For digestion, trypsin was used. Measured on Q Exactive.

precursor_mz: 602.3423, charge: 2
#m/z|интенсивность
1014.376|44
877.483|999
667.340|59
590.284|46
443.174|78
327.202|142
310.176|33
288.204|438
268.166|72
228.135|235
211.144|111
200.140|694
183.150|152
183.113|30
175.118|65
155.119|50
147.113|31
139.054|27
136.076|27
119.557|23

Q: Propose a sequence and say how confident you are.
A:
* NLVPLYTDLR (confidence 0.99)

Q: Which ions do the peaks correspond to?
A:
  175.118 y1 +R
  288.204 y2 +L
  667.340 y5 +YTD
  877.483 y7 +PL
  228.135 b2 +NL
  327.202 b3 +V
  310.176 b3-NH3
  200.140 a2
  183.150 internal PL-CO
  211.144 internal PL
  590.284 internal PLYTD
  136.076 Y immonium

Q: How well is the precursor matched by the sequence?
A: Error in ppm: +3.4 (calculated m/z 602.3402).

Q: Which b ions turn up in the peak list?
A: b2 and b3.